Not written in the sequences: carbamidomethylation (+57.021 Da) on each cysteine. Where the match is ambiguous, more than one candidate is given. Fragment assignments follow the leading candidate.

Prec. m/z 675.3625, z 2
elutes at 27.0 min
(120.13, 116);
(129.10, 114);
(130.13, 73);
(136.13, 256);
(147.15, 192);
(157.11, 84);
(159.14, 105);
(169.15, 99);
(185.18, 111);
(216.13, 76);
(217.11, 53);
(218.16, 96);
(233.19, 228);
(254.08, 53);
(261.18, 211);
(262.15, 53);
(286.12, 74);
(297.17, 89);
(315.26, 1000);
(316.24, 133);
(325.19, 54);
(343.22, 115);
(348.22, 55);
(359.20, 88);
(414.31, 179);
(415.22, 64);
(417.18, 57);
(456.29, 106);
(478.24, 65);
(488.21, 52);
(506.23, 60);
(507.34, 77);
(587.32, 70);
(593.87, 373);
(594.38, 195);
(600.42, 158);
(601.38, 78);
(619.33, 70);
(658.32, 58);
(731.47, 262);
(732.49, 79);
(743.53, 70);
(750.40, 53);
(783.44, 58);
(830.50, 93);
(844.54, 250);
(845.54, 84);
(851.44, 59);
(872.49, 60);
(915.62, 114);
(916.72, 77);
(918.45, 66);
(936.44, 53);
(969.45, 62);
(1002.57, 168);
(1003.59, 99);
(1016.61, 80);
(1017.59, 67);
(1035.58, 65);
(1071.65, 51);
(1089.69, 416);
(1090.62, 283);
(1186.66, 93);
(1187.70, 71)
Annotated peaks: {"y1 +K": 147.15, "y2 +A": 218.16, "y3 +P": 315.26, "y4 +V": 414.31, "y6 +SV": 600.42, "y7 +M": 731.47, "y8 +I": 844.54, "y9 +A": 915.62, "y10 +S": 1002.57, "y11 +S": 1089.69, "y12 +P": 1186.66, "y12(2+)": 593.87, "b2 +YP": 261.18, "b3 +S": 348.22, "b5 +SA": 506.23, "b6 +I": 619.33, "b7 +M": 750.40, "b9 +SV": 936.44, "b10 +V": 1035.58, "y1-H2O": 129.10, "y3-H2O": 297.17, "y11-H2O": 1071.65, "b4-H2O": 417.18, "b5-H2O": 488.21, "b9-H2O": 918.45, "a2": 233.19, "a5": 478.24, "y4 iso1": 415.22, "y8 iso1": 845.54, "y9 iso1": 916.72, "y10 iso1": 1003.59, "y11 iso1": 1090.62, "y12 iso1": 1187.70}
Candidate: YPSSAIMSVVPAK
Match confidence: 99%
Close rivals: n/a
Monoisotopic mass: 1348.7061 Da
Precursor error: +3.2 ppm
Matched intensity: 66%
Bonds covered: 11 of 12
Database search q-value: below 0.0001
From protein: Histidinol dehydrogenase (Nmar_1558, A9A5X6)
Protein positions: 130-142
Residues the ladder does not order: S8-V9

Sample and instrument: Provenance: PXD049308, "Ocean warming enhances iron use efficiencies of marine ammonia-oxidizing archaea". Species sampled: Nitrosopumilus maritimus SCM1. Experimental condition: strain: SCM1; material: whole cells; medium: trace metal clean medium with 1 mM ammonia. The digestion used trypsin. Source instrument: Orbitrap Fusion. Fragment m/z values are accurate only to about 0.5.